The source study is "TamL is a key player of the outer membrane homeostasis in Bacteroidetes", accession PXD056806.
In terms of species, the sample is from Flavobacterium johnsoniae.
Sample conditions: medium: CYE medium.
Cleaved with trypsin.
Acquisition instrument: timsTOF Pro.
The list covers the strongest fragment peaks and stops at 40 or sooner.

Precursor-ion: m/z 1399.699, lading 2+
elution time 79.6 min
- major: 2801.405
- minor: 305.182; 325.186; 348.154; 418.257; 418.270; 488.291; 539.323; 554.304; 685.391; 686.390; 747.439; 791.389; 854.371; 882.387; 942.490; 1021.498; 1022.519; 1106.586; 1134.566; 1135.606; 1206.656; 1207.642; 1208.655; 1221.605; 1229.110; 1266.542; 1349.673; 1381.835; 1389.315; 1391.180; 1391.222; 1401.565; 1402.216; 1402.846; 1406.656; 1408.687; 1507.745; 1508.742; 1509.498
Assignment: TQITLQGDYLSADWTPDFGTGIIGTK
Match confidence: 0.60
Identified fragments: y3+ +GTK = 305.182 | y4+ +I = 418.270 | y12+ = 1206.656 | y14+ +DW = 1507.745 | b6+ = 685.391 | b13+ = 1406.656 | b3-H2O+ = 325.186 | b5-H2O+ = 539.323 | precursor-NH3++ = 1391.180 | y14+ 13C = 1508.742